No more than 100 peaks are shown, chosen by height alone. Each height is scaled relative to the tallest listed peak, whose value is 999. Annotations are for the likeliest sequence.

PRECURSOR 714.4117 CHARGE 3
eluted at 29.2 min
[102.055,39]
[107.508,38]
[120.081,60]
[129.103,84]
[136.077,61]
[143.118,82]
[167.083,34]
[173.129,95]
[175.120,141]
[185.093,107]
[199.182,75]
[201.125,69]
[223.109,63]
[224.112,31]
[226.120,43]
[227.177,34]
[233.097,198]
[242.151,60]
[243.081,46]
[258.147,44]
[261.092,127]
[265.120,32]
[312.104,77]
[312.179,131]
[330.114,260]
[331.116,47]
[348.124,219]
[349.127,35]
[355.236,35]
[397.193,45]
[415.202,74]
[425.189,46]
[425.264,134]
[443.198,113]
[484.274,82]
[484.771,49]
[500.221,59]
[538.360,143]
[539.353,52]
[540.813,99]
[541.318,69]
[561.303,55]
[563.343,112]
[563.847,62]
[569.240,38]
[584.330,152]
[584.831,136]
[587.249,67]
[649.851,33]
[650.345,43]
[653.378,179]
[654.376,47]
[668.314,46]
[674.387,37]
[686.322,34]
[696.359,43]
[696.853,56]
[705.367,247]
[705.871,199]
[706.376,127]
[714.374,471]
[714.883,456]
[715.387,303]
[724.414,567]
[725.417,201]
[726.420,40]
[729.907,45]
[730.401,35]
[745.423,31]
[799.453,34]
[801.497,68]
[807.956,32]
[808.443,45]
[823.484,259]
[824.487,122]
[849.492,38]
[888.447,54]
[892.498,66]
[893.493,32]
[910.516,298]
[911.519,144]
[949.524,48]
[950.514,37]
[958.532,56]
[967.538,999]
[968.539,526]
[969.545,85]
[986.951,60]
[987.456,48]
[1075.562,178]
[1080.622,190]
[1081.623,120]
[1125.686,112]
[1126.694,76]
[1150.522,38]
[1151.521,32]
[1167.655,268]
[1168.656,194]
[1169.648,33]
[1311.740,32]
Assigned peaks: 175.120 y1 +R, 801.497 y8, 1125.686 y12, 563.343 y12²⁺, 1311.740 y14 +GE, 729.907 y15²⁺ +F, 807.956 y17²⁺ +GV, 227.177 b2 +LL, 355.236 b4 +GA, 799.453 y17-NH3²⁺, 949.524 y21-NH3²⁺, 199.182 a2, 102.055 E immonium, 120.081 F immonium, 563.847 y12²⁺+i, 1126.694 y12+i
First choice: LLGATAGVFGEPAGVTGVAGLKR - 90%
Modifications: none; Calculated monoisotopic mass: 2140.2004 Da; Mass error: +6.0 ppm; Matched intensity: 9%; Bonds covered: 8 of 22; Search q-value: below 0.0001; Observed mass: 2140.213 Da; Order not fixed by the main ion series: G3-A4, T5-A6, G7-V8, G10-E11, P12-V15, T16-K22
Another precursor seems to contribute: EMSLGSVADIIHR (2+), giving 261.092 b2, 312.179 y2, 348.124 b3, 425.264 y3, 653.378 y5, 724.414 y6, 823.484 y7, 910.516 y8, 967.538 y9, 1080.622 y10, 1167.655 y11

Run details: Organism: Acididesulfobacillus acetoxydans. Sample details: strain: DSM 29876; material: cells; medium: anoxic basal medium with glycerol and yeast extract; time: mid-exponential phase; treatment: nitrate as electron acceptor (20 mM nitrate). Proteolysis: trypsin. The mass spectrometer used was Orbitrap Exploris 480, with HCD as the fragmentation method.